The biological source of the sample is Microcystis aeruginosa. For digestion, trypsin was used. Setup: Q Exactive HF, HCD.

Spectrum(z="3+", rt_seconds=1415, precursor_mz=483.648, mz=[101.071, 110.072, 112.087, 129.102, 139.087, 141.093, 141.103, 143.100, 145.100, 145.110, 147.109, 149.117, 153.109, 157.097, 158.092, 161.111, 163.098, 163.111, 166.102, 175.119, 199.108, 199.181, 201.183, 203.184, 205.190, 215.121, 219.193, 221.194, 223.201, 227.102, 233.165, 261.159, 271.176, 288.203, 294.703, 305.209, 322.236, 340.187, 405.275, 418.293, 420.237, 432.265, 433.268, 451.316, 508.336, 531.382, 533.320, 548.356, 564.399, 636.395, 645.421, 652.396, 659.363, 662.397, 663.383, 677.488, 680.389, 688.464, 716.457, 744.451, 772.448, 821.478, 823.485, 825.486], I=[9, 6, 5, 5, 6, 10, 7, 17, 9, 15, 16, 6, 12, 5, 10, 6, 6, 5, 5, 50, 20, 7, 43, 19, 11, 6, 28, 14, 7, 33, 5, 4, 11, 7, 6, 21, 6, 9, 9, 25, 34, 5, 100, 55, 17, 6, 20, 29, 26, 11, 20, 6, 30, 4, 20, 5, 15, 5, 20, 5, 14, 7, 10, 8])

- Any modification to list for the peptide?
  Yes, the peptide is modified: an iTRAQ 8-plex tag on the N-terminus and an iTRAQ 8-plex tag on K7.

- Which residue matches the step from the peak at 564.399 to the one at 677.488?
  The gap is 113.089, which matches leucine or isoleucine (L/I), residue mass 113.084.

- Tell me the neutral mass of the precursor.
  The expression (m/z − 1.00728) × 3 evaluates to 1447.922 Da.

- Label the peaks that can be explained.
  451.316,y1
564.399,y2
677.488,y3
433.268,b1
659.363,b3
772.448,b4
405.275,a1
744.451,a4
340.187,PEL internal
101.071,Q immonium
305.209,whole tag

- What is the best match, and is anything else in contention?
  [iTRAQ8plex]-QPELIIK[iTRAQ8plex] 0.98